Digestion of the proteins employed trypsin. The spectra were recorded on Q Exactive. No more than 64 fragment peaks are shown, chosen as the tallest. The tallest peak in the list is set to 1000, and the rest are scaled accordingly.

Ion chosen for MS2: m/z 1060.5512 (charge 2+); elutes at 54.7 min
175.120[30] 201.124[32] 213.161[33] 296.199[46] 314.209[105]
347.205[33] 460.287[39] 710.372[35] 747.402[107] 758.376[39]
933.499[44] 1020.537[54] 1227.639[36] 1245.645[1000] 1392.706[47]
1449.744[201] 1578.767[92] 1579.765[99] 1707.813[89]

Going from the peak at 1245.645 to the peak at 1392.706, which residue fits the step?
The residue mass of phenylalanine (F) is 147.068, which matches the gap of 147.061.

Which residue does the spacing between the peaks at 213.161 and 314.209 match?
The peaks are 101.048 apart, matching threonine (T) with residue mass 101.048.

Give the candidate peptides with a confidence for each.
{"LVTVEEGFPQSSVGTEIATR": 0.99}

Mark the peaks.
- y1, 175.12
- int(VT), 201.12
- b2, 213.16
- b3-H2O, 296.20
- b3, 314.21
- y3, 347.21
- y4, 460.29
- b7-H2O, 710.37
- y7, 747.40
- y9, 933.50
- y10, 1020.54
- y12-H2O, 1227.64
- y12, 1245.65
- y13, 1392.71
- y14, 1449.74
- y15, 1578.77
- y15 iso1, 1579.77
- y16, 1707.81

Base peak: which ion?
Ion: y12. m/z: 1245.645. Corresponds to the last 12 residues (PQSSVGTEIATR), charge 1+.

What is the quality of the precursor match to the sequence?
theoretical_mz=1060.5471; error=+3.8 ppm.

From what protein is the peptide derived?
Pyruvate dehydrogenase E1 component subunit beta (pdhB, Q57D11), residues 391 to 410.